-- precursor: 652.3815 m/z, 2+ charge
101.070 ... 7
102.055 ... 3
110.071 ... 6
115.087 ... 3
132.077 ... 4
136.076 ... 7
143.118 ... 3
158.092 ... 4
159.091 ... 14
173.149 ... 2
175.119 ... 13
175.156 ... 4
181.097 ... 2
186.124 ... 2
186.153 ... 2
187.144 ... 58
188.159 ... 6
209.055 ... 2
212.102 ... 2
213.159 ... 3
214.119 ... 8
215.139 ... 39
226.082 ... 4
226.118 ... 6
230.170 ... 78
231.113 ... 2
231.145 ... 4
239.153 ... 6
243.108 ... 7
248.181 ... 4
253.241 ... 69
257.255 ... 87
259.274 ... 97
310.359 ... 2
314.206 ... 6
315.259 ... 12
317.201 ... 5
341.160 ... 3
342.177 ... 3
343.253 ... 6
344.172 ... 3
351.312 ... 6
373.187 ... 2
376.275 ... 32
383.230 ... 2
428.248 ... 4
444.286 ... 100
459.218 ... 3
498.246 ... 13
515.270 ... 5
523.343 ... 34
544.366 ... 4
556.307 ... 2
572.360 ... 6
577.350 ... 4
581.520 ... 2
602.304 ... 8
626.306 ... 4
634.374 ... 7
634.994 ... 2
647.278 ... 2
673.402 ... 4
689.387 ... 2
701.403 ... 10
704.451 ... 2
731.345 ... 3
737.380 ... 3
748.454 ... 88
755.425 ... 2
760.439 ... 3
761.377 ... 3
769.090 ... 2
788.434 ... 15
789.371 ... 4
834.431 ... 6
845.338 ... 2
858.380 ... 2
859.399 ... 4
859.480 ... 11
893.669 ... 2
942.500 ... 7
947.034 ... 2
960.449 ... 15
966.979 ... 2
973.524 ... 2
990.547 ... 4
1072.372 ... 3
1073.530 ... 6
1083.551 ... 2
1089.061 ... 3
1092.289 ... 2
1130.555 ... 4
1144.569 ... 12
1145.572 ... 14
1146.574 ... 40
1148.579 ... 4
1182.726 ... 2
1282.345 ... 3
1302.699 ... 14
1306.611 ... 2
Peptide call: TLVNQPQFK(+229.16), probability 99%
Backbone bonds with an ion: 6 of 8; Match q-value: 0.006; From protein: Elongation factor 1-gamma (MGAL_10B038562, A0A8B6FH66); Location: 189-197; Protein's organism: Mytilus galloprovincialis; Neutral mass: 1302.748 Da; Order not shown by the fragments: T1-L2, P6-Q7
Ions assigned: 101.07 = imm(Q) | 187.14 = a2 | 215.14 = b2 | 230.17 = whole tag | 314.21 = b3 | 342.18 = VNQ internal | 373.19 = PQF internal | 376.28 = y1 | 428.25 = b4 | 523.34 = y2 | 556.31 = b5 | 634.37 = y3-NH3 | 748.45 = y4 | 859.48 = y5-NH3 | 973.52 = y6-NH3 | 990.55 = y6

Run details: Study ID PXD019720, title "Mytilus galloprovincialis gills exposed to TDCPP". Derived from Mytilus galloprovincialis. Sample conditions: run type: fraction series; material: gills; mixed conditions: control, solvent control (acetone) and TDCPP 10 µg/L at 7 and 28 days; extract: high pH reversed-phase peptide fraction; fraction: fraction 5. Cleavage enzyme: trypsin. The data come from LTQ Orbitrap Elite.